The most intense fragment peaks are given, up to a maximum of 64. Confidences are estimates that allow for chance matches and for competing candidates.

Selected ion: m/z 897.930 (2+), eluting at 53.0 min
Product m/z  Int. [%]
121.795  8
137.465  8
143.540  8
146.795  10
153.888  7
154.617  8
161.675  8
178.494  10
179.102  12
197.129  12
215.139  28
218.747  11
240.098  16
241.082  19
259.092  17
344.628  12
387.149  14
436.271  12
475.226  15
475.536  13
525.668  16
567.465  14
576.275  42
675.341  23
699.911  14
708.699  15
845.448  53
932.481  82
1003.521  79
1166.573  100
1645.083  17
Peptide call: EIEEQYASGLVTNGER (good)
Elemental formula: C75H119N21O30; Intensity explained: 67%; Backbone bonds with an ion: 7 of 15; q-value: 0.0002; Organism: Candidatus Thiodictyon; Precursor neutral mass: 1793.845 Da; Order not shown by the fragments: E1-Q5, G9-L10, N13-R16
Matched peaks:
475.23: y_4
576.28: y_5
675.34: y_6
845.45: y_8
932.48: y_9
1003.52: y_10
1166.57: y_11
215.14: a_2
241.08: internal EE-H2O
259.09: internal EE
387.15: internal EEQ

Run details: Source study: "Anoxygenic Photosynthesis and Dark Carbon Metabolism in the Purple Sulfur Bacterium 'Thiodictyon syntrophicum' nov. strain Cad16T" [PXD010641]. Source organism: Candidatus Thiodictyon syntrophicum str. Cad16. Cell pellets lysed in sodium deoxycholate, sonicated, digested with iST kit; nanoLC C18 column, Q Exactive DDA, label-free quantification with MaxQuant. Recorded for this sample: strain: Cad16T; genome: GCA_002813775.1; material: cells from in situ dialysis bag culture; medium: autotrophic Pfennig's medium II; setting: Lake Cadagno chemocline, in situ. The peptides come from proteins digested with trypsin. Instrument and fragmentation method: Q Exactive, HCD.